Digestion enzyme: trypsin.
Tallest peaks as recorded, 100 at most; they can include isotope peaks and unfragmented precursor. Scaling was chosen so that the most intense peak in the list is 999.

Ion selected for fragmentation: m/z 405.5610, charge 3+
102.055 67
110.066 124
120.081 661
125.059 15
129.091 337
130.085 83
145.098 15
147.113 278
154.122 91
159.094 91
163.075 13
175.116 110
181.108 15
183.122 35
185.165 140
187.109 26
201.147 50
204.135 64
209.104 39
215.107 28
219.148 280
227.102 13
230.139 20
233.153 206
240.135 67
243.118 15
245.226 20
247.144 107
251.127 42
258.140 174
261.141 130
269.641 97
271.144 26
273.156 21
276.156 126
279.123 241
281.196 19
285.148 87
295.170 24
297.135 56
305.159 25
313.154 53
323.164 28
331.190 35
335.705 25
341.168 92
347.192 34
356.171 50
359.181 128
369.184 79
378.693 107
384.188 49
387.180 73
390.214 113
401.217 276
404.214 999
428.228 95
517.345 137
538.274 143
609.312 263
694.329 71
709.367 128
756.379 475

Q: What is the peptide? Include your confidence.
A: VFIVFAHPER
Reliability: 99%

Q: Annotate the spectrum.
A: 102.055: immonium E, 120.081: immonium F, 181.108: internal AH-CO, 209.104: internal AH, 219.148: a2, 227.102: internal PE, 247.144: b2, 269.641: y4++, 305.159: y5++, 356.171: internal FAH, 378.693: y6++, 384.188: y3-NH3, 401.217: y3, 428.228: y7++, 538.274: y4, 609.312: y5, 756.379: y6

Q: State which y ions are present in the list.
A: y3, y4, y5, y6 and y7.

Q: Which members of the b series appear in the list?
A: b2.

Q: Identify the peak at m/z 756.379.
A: At m/z 756.379: y6, corresponding to the last 6 residues (FAHPER), charge 1+.